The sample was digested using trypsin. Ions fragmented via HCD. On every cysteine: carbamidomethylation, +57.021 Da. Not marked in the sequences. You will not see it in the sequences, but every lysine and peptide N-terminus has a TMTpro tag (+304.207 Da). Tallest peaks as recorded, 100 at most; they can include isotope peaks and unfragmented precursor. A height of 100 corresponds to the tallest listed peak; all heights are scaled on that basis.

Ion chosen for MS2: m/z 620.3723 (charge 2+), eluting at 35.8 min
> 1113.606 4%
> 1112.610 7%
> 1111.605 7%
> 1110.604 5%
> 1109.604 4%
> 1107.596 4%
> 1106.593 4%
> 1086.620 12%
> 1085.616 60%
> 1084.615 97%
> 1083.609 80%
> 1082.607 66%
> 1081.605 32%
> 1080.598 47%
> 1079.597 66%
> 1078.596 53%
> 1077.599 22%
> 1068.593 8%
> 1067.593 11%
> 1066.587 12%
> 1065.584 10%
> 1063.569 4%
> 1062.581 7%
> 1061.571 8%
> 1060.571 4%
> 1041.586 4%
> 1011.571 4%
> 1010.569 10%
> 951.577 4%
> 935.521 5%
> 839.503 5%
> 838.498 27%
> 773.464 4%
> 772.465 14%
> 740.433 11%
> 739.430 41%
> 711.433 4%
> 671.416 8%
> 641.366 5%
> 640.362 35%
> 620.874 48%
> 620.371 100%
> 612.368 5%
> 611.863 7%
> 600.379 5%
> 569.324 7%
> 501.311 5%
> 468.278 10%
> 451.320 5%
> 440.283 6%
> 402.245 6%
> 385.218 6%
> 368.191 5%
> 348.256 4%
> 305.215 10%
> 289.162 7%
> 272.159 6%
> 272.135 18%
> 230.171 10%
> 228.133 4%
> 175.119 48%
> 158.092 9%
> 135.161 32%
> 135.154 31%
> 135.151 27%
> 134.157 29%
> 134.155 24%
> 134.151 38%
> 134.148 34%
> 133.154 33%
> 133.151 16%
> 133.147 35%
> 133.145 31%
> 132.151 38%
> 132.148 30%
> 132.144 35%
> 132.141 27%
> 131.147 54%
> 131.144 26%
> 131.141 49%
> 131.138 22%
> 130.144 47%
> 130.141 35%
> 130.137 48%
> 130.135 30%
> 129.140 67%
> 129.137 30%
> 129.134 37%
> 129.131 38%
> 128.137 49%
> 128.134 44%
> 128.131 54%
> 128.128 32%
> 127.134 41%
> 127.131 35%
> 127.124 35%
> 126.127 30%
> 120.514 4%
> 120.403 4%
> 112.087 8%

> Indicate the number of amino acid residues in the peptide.
8 residues in total.

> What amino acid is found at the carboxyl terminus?
R, arginine.

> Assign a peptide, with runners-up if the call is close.
YTAVVLNR (99%)

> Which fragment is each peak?
ion	m/z
R-NH3 immonium	112.087
tag reporter	126.127
tag reporter	127.124
tag reporter	127.131
tag reporter	127.134
tag reporter	128.128
tag reporter	128.131
tag reporter	128.134
tag reporter	128.137
tag reporter	129.131
tag reporter	129.134
tag reporter	129.137
tag reporter	129.140
tag reporter	130.135
tag reporter	130.137
tag reporter	130.141
tag reporter	130.144
tag reporter	131.138
tag reporter	131.141
tag reporter	131.144
tag reporter	131.147
tag reporter	132.141
tag reporter	132.144
tag reporter	132.148
tag reporter	132.151
tag reporter	133.145
tag reporter	133.147
tag reporter	133.151
tag reporter	133.154
tag reporter	134.148
tag reporter	134.151
tag reporter	134.155
tag reporter	134.157
tag reporter	135.151
tag reporter	135.154
tag reporter	135.161
y1-NH3	158.092
y1	175.119
y2-NH3	272.135
internal TAV	272.159
y2	289.162
tag ion	305.215
y3-NH3	385.218
y3	402.245
a1	440.283
b1	468.278
y4	501.311
b2	569.324
y5	600.379
p-NH3 2+	611.863
p-NH3 2+ isotope	612.368
p 2+	620.371
p 2+ isotope	620.874
b3	640.362
b3 isotope	641.366
y6	671.416
a4	711.433
b4	739.430
b4 isotope	740.433
y7	772.465
y7 isotope	773.464
b5	838.498
b5 isotope	839.503
b6	951.577

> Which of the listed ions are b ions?
b1, b2, b3, b4, b5 and b6.

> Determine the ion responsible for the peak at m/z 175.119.
m/z 175.119, ion y1, the last residue (R), charge 1+.